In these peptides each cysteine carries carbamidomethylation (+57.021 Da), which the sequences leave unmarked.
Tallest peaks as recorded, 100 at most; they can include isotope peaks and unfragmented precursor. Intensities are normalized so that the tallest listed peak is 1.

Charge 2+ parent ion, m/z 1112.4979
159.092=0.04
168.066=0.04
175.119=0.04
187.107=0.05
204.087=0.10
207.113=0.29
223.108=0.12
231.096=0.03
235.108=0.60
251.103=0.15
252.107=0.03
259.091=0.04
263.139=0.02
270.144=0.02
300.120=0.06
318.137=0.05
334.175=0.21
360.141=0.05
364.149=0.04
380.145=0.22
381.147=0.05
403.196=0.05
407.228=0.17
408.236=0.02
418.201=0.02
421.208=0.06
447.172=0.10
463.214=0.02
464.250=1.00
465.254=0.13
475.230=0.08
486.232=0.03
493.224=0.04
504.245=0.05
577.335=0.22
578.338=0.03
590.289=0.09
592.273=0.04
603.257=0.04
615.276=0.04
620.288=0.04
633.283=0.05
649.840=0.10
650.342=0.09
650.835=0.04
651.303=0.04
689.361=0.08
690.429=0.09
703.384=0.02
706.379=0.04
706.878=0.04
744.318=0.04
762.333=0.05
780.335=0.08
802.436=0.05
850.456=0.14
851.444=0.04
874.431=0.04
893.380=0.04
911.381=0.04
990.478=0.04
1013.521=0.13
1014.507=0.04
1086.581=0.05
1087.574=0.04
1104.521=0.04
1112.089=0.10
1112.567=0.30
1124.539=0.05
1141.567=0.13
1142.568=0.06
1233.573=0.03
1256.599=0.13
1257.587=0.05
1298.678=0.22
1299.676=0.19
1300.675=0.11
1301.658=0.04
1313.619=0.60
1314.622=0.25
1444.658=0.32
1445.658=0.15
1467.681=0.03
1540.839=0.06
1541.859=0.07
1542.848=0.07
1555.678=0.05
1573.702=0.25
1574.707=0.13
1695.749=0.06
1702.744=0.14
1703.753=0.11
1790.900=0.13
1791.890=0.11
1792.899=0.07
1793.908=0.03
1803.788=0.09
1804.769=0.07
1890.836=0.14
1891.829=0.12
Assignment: AYVSTEEMGDQYCLIGPYK
Conf.: secure, 99%
Also possible: nothing close
Modifications: only the fixed ones
Theoretical neutral mass: 2222.9864 Da
Precursor mass error: -2.3 ppm
Bond coverage: 14 of 18
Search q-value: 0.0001
Protein match: Glycogen [starch] synthase (PSYICH_LOCUS8756, A0A9P0GFC7)
Location: 58-76
Species: Psylliodes chrysocephalus
Labelled peaks:
* 187.11 = int(VS)
* 207.11 = a2
* 231.10 = int(TE)
* 235.11 = b2
* 259.09 = int(EE)
* 263.14 = int(YV)
* 334.18 = b3
* 360.14 = int(TEE)
* 403.20 = b4-18
* 407.23 = y3
* 421.21 = b4
* 447.17 = int(STEE)
* 464.25 = y4
* 465.25 = y4+i
* 504.25 = b5-18
* 577.34 = y5
* 578.34 = y5+i
* 620.29 = y10-17^2
* 633.28 = b6-18
* 651.30 = b6
* 762.33 = b7-18
* 780.34 = b7
* 850.46 = y7
* 893.38 = b8-18
* 911.38 = b8
* 1013.52 = y8
* 1124.54 = y9-17
* 1141.57 = y9
* 1142.57 = y9+i
* 1256.60 = y10
* 1313.62 = y11
* 1314.62 = y11+i
* 1444.66 = y12
* 1445.66 = y12+i
* 1555.68 = y13-18
* 1573.70 = y13
* 1574.71 = y13+i
* 1702.74 = y14
* 1703.75 = y14+i
* 1803.79 = y15
* 1890.84 = y16
* 1891.83 = y16+i

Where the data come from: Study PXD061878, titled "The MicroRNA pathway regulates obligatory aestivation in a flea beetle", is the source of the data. The sample material stems from Psylliodes chrysocephalus. Experimental condition: material: whole body, adult females (pool of 4). Proteins were digested with trypsin. Acquisition details: instrument Q Exactive, fragmentation HCD.